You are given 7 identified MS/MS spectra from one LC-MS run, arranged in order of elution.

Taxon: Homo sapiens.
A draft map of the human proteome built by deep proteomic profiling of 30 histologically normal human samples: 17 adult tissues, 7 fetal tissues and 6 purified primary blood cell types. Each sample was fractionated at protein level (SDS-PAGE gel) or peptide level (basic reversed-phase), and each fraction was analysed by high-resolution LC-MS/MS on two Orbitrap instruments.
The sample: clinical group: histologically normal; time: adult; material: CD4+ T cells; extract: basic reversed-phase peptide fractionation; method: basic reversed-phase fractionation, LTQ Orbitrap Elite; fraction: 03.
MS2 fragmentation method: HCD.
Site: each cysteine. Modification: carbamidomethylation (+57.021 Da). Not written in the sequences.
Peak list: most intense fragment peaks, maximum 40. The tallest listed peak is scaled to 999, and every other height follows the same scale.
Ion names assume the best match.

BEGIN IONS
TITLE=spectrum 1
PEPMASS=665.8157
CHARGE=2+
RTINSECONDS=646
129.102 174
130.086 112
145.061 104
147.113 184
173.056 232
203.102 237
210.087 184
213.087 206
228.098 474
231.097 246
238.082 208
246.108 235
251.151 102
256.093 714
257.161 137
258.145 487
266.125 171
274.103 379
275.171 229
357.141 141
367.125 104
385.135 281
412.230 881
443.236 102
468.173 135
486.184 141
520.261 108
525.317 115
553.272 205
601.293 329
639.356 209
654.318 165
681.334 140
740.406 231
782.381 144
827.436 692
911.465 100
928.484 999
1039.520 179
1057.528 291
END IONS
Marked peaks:
- 147.11: y(1)
- 275.17: y(2)
- 412.23: y(3)
- 525.32: y(4)
- 639.36: y(5)
- 740.41: y(6)
- 827.44: y(7)
- 928.48: y(8)
- 1057.53: y(9)
- 173.06: b(2)
- 274.10: b(3)
- 129.10: y(1)-H2O
- 130.09: y(1)-NH3
- 257.16: y(2)-H2O
- 258.15: y(2)-NH3
- 911.47: y(8)-NH3
- 1039.52: y(9)-H2O
- 520.26: y(9)-H2O^2
- 256.09: b(3)-H2O
- 385.14: b(4)-H2O
- 486.18: b(5)-H2O
- 145.06: a(2)
- 246.11: a(3)
- 203.10: TE-CO internal
- 213.09: TE-H2O internal
- 231.10: TE internal
- 251.15: LH internal
- 266.13: HQ internal
Sequence: DGTETSTNLHQK (prob. 0.99)
PTMs: none
Calculated monoisotopic mass: 1329.6161 Da
Error: +0.6 ppm
Matched intensity: 78%
Organism: Homo sapiens

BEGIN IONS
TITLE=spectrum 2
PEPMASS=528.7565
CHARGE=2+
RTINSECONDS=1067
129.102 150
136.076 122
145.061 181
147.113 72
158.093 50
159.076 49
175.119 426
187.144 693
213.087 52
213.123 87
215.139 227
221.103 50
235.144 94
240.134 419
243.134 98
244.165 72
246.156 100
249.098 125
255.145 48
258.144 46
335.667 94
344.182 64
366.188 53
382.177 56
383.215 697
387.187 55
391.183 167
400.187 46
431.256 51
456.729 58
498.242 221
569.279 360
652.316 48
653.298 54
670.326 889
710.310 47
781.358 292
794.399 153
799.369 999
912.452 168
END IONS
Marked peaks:
- 175.12: y(1)
- 246.16: y(2)
- 383.22: y(3)
- 498.24: y(4)
- 569.28: y(5)
- 670.33: y(6)
- 335.67: y(6)^2
- 799.37: y(7)
- 400.19: y(7)^2
- 912.45: y(8)
- 456.73: y(8)^2
- 145.06: b(1)
- 258.14: b(2)
- 387.19: b(3)
- 158.09: y(1)-NH3
- 366.19: y(3)-NH3
- 652.32: y(6)-H2O
- 653.30: y(6)-NH3
- 781.36: y(7)-H2O
- 391.18: y(7)-H2O^2
- 240.13: b(2)-H2O
- 215.14: IE-CO internal
- 243.13: IE internal
- 344.18: IET internal
Sequence: [Carbamyl]-TIETADHAR (prob. 0.99)
PTMs: carbamylation on the N-terminus
Calculated monoisotopic mass: 1055.4996 Da
Error: -1.1 ppm
Matched intensity: 75%
Organism: Homo sapiens

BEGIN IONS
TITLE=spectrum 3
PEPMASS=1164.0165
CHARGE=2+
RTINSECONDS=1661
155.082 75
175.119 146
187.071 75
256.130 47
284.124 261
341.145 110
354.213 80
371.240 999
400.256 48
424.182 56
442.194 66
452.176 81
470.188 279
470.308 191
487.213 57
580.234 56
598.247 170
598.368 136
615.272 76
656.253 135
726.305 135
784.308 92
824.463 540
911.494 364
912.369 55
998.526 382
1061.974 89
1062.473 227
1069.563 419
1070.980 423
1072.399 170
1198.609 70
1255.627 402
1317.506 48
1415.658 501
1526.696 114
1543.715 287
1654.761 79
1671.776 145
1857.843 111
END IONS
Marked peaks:
- 175.12: y(1)
- 371.24: y(3)
- 470.31: y(4)
- 598.37: y(5)
- 824.46: y(7)
- 911.49: y(8)
- 998.53: y(9)
- 1069.56: y(10)
- 1198.61: y(11)
- 1255.63: y(12)
- 1415.66: y(13)
- 1543.72: y(14)
- 1671.78: y(15)
- 1857.84: y(17)
- 1070.98: y(20)^2
- 187.07: b(2)
- 284.12: b(3)
- 341.15: b(4)
- 470.19: b(5)
- 656.25: b(7)
- 784.31: b(8)
- 912.37: b(9)
- 1072.40: b(10)
- 354.21: y(3)-NH3
- 1526.70: y(14)-NH3
- 1654.76: y(15)-NH3
- 1061.97: y(20)-H2O^2
- 1062.47: y(20)-NH3^2
- 452.18: b(5)-H2O
- 256.13: a(3)
- 442.19: a(5)
- 155.08: PG internal
- 598.25: PGEGEQ internal
Sequence: ADPGEGEQQCGEASSPEQVPVR (prob. 0.99)
PTMs: only the fixed ones
Calculated monoisotopic mass: 2326.0132 Da
Error: +2.3 ppm
Matched intensity: 94%
Organism: Homo sapiens

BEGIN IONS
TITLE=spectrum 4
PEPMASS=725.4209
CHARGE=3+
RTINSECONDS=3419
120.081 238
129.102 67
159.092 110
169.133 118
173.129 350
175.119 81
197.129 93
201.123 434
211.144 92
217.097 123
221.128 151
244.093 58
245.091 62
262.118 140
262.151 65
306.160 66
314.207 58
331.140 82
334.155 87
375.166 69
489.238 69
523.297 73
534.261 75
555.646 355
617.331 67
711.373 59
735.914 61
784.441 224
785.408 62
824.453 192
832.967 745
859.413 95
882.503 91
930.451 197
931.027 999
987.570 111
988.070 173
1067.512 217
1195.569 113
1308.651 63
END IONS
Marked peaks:
- 175.12: y(1)
- 735.91: y(14)^2
- 784.44: y(15)^2
- 832.97: y(16)^2
- 882.50: y(17)^2
- 931.03: y(18)^2
- 987.57: y(19)^2
- 201.12: b(2)
- 314.21: b(3)
- 824.45: y(16)-NH3^2
- 173.13: a(2)
- 169.13: PV-CO internal
- 197.13: PV internal
- 211.14: LP internal
- 988.07: y(19)^2 isotope
Sequence: TVLPVPPLSVRPAVVMQGSAR (prob. 0.90)
PTMs: none
Calculated monoisotopic mass: 2173.2405 Da
Error: +0.2 ppm
Matched intensity: 58%
Organism: Homo sapiens
Apparently also in the isolation window: FNSAWFLLQHAQNTHGFR (3+), giving b(2) 262.12, y(7) 859.41, y(8) 930.45, y(9) 1067.51, y(10) 1195.57, y(11) 1308.65

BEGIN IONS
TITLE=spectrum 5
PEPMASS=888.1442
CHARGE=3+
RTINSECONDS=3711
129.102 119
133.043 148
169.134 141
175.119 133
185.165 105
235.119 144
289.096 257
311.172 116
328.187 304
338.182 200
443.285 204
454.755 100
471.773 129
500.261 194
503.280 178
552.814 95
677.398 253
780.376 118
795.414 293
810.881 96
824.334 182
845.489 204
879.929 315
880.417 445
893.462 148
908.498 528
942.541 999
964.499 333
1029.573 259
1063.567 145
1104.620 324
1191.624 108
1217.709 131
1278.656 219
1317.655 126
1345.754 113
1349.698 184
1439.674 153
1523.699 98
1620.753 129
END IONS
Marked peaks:
- 443.29: y(4)
- 677.40: y(6)
- 845.49: y(8)
- 942.54: y(9)
- 471.77: y(9)^2
- 1029.57: y(10)
- 1317.66: y(12)
- 795.41: b(7)
- 908.50: b(8)
- 454.76: b(8)^2
- 503.28: b(9)^2
- 1104.62: b(10)
- 552.81: b(10)^2
- 1217.71: b(11)
- 1345.75: b(13)
- 235.12: HP internal
- 289.10: CQ internal
- 311.17: PNV internal
- 500.26: PPAPH internal
- 133.04: Imm-C(cam)
Sequence: IFSHPNVLPVLGACQSPPAPHPTLI (prob. 0.90)
PTMs: only the fixed ones
Calculated monoisotopic mass: 2661.4101 Da
Error: +0.2 ppm
Matched intensity: 57%
Organism: Homo sapiens

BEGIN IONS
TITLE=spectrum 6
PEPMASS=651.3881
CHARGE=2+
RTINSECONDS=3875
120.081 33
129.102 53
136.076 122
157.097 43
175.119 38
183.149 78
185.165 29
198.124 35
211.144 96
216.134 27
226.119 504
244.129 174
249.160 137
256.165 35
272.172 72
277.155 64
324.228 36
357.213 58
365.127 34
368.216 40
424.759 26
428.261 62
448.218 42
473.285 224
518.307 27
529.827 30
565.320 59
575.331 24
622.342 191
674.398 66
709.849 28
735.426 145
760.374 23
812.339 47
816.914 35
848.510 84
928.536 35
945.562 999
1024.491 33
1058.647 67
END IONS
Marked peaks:
- 175.12: y(1)
- 272.17: y(2)
- 428.26: y(4)
- 565.32: y(5)
- 622.34: y(6)
- 735.43: y(7)
- 368.22: y(7)^2
- 848.51: y(8)
- 424.76: y(8)^2
- 945.56: y(9)
- 473.29: y(9)^2
- 1058.65: y(10)
- 529.83: y(10)^2
- 244.13: b(2)
- 357.21: b(3)
- 928.54: y(9)-NH3
- 226.12: b(2)-H2O
- 216.13: a(2)
- 129.10: GV-CO internal
- 157.10: GV internal
- 183.15: LP-CO internal
- 211.14: LP internal
- 324.23: ILP internal
- 518.31: PLLGH internal
- 575.33: PLLGHG internal
Sequence: [Carbamyl]-SILPLLGHGVPR (prob. 0.99)
PTMs: carbamylation on the N-terminus
Calculated monoisotopic mass: 1300.7616 Da
Error: +0.1 ppm
Matched intensity: 81%
Organism: Homo sapiens

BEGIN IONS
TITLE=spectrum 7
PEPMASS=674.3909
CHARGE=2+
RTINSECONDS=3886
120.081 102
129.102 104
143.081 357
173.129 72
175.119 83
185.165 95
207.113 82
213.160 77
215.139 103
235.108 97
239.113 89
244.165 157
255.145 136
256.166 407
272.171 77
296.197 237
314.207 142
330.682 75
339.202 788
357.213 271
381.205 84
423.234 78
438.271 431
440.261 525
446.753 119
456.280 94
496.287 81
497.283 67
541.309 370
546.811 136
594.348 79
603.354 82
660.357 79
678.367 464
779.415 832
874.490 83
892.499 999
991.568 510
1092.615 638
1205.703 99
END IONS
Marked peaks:
- 175.12: y(1)
- 272.17: y(2)
- 440.26: y(4)
- 541.31: y(5)
- 678.37: y(6)
- 779.42: y(7)
- 892.50: y(8)
- 446.75: y(8)^2
- 991.57: y(9)
- 496.29: y(9)^2
- 1092.62: y(10)
- 546.81: y(10)^2
- 1205.70: y(11)
- 603.35: y(11)^2
- 143.08: b(1)
- 256.17: b(2)
- 357.21: b(3)
- 456.28: b(4)
- 255.15: y(2)-NH3
- 423.23: y(4)-NH3
- 660.36: y(6)-H2O
- 330.68: y(6)-H2O^2
- 381.21: y(7)-H2O^2
- 874.49: y(8)-H2O
- 594.35: y(11)-H2O^2
- 339.20: b(3)-H2O
- 438.27: b(4)-H2O
- 185.17: VL-CO internal
- 213.16: VL internal
- 215.14: LT internal
- 239.11: TH internal
- 296.20: LTV-H2O internal
- 314.21: LTV internal
Sequence: [Carbamyl]-VLTVLTHTPAPR (prob. 0.99)
PTMs: carbamylation on the N-terminus
Calculated monoisotopic mass: 1346.7670 Da
Error: +0.2 ppm
Matched intensity: 93%
Organism: Homo sapiens